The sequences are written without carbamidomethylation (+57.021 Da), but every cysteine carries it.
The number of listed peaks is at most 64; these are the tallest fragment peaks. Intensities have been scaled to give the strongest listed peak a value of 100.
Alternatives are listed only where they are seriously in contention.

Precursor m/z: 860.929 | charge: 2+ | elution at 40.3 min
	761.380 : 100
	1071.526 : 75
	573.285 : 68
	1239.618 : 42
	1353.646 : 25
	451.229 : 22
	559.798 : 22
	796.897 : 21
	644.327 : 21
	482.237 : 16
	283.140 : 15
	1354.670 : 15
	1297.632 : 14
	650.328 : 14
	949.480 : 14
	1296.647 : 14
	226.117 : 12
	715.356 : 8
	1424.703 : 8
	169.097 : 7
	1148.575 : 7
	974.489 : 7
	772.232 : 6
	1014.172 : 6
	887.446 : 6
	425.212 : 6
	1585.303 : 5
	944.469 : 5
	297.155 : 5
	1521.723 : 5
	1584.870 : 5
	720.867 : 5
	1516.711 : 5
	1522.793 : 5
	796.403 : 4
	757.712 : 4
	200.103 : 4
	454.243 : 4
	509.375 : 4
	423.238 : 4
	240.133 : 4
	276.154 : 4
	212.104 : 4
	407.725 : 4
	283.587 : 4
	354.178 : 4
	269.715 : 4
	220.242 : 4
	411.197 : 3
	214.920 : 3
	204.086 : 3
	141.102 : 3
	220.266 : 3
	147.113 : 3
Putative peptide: GAAPAGGPAPSTAAAPAEEK - high
Modified residues: none
Chemical formula: C73H117N21O27
Calculated monoisotopic mass: 1719.8428 Da
Share of listed intensity explained: 77%
Bond coverage: 14 of 19
Protein match: Large ribosomal subunit protein P1 (RPLP1, P05386)
Location: 73-92
Neutral mass: 1719.843 Da
Ion assignments:
141.102 → internal AP-CO
147.113 → y(1)
169.097 → internal AP
200.103 → b(3)
212.104 → internal GGP
226.117 → internal PAG
240.133 → internal AAP
276.154 → y(2)
283.140 → internal PAGG
297.155 → b(4)
425.212 → b(6)
451.229 → internal PAGGPA
454.243 → a(7)
482.237 → b(7)
573.285 → y(5)
644.327 → y(6)
650.328 → b(9)
715.356 → y(7)
761.380 → y(17)^2+
796.897 → y(18)^2+
887.446 → y(9)
974.489 → y(10)
1071.526 → y(11)
1148.575 → b(15)
1239.618 → y(13)
1296.647 → y(14)
1353.646 → y(15)
1424.703 → y(16)

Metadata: The sample analysed here came from Homo sapiens. Sample details: strain: NB4; material: cells; medium: RPMI-1640; method: label-free nanoLC-MS/MS, Q Exactive, Top10 HCD. For these spectra the fragmentation method was HCD.